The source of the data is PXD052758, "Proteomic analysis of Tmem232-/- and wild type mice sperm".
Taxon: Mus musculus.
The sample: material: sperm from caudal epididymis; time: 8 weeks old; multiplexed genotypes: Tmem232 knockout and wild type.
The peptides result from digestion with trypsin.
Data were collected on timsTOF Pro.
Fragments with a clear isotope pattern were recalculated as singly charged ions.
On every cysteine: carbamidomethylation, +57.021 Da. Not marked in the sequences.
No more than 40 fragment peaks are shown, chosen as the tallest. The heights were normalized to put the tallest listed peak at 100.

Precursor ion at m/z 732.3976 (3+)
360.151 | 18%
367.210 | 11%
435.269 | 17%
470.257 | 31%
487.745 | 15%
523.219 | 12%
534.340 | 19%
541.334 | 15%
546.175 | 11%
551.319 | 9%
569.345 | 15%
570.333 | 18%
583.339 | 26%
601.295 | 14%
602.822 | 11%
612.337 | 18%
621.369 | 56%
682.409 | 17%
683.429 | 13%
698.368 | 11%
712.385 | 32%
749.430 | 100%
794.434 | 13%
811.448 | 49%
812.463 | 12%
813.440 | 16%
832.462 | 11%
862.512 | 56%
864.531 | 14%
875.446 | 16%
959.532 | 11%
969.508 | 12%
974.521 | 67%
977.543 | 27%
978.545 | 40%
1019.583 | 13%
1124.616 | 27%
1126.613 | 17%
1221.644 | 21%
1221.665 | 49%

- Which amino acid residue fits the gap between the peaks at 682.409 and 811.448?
  The residue mass of glutamate (E) is 129.043, which matches the gap of 129.039.

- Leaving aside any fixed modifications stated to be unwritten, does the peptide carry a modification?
  No.

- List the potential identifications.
  VPTTGIIEYPFDLQSVIFR (prob. 99%)

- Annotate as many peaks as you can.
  {"y6+": 749.43, "b9+": 974.52, "y5+": 621.37, "y7+": 862.51, "b8+": 811.45, "y10+": 1221.67, "internal PTTGI": 470.26, "y9+": 1124.62, "y8+": 977.54, "y4+": 534.34, "b7+": 682.41, "y3+": 435.27, "internal PFDLQ": 601.30, "internal YPFD": 523.22, "y10-NH3++": 602.82, "y8-H2O+": 959.53, "b6-H2O+": 551.32}

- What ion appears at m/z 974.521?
  m/z: 974.521 | Ion: b9+ | Description: the first 9 residues (VPTTGIIEY), charge 1+

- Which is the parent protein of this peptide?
  Guanine nucleotide-binding protein G(q) subunit alpha (Gnaq, P21279), residues 184 to 202.

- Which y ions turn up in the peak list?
  y3, y4, y5, y6, y7, y8, y9 and y10.

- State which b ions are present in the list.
  b7, b8 and b9.